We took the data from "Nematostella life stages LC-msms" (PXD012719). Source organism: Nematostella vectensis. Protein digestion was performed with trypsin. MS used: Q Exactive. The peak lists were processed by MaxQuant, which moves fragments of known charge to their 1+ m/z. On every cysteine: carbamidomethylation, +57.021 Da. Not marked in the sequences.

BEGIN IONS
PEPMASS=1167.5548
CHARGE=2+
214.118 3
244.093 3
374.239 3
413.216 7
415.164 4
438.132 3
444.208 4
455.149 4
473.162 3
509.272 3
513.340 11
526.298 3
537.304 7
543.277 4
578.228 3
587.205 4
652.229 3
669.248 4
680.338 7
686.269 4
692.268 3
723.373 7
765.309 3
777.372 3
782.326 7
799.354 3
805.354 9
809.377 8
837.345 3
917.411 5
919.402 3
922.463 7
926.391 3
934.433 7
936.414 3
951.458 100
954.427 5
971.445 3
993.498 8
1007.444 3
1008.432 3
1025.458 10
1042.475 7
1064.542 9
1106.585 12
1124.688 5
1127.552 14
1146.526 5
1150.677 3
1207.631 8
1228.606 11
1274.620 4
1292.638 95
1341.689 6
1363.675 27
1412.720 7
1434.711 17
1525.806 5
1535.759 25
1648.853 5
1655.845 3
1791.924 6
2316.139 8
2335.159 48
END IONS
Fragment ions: y3 +NLK = 374.239, y4 +Y = 537.304, y6 +GE = 723.373, y8 +PM = 951.458, y9 +I = 1064.542, y11 +PM = 1292.638, y12 +A = 1363.675, y13 +A = 1434.711, y14 +T = 1535.759, y15 +I = 1648.853, b2 +VN = 214.118, b7 = 686.269, b8 +I = 799.354, b10 +TA = 971.445, b11 +A = 1042.475, y8-NH3 = 934.433, y11-H2O = 1274.620, b7-NH3 = 669.248, b8-NH3 = 782.326, b10-NH3 = 954.427, b11-NH3 = 1025.458, int(NE) = 244.093, int(PMGE) = 415.164, int(PMGEY) = 578.228, int(PMGEYN) = 692.268
Shortlist: {"VNEGNGDITAAPMIPMGEYNLK": "secure, 99%"}
Chemical formula: C100H160N26O34S2; Calculated mass: 2333.1032 Da; Precursor mass error: -3.5 ppm; Matched intensity: 59%; Precursor neutral mass: 2333.095 Da; Order not fixed by the main ion series: V1-N2, E3-D7, P12-M13, P15-M16, G17-E18, N20-K22